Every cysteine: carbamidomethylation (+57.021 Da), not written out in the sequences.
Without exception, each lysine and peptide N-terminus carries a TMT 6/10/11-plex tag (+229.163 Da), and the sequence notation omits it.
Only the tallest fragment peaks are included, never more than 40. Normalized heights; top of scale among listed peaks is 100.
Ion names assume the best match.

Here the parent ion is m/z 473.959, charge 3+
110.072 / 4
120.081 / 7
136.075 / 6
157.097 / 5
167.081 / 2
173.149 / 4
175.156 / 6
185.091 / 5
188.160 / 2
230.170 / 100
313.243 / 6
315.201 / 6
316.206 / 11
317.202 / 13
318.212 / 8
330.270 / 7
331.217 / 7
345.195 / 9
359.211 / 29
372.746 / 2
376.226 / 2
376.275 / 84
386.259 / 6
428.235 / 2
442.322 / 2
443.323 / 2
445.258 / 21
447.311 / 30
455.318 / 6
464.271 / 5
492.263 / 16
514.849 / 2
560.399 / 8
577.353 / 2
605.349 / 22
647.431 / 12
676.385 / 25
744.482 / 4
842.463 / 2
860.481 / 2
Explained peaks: 376.275: y1 +K | 447.311: y2 +A | 560.399: y3 +L | 647.431: y4 +S | 744.482: y5 +P | 372.746: y5++ | 345.195: b1 +D | 492.263: b2 +F | 605.349: b3 +L | 676.385: b4 +A | 860.481: b6 +PS | 842.463: b6-H2O | 317.202: a1 | 464.271: a2 | 577.353: a3 | 157.097: PS-CO internal | 167.081: PS-H2O internal | 185.091: PS internal | 120.081: F immonium | 230.170: whole tag
Call: DFLAPSLAK
Chance of being right: 99%
Modified residues: only the fixed ones; Theoretical neutral mass: 1418.8539 Da; Matched intensity: 72%; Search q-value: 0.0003; Neutral mass: 1418.855 Da; Order not fixed by the main ion series: none

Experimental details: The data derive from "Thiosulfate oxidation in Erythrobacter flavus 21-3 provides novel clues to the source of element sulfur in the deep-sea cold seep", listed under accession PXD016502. Source species: Qipengyuania flava. Experimental condition: strain: 21-3; genome: CP032228; material: cells; genotype: wild type; medium: 2216E marine broth in artificial seawater. Peptides were produced with trypsin as the protease. Recorded with HCD fragmentation (instrument: Q Exactive Plus).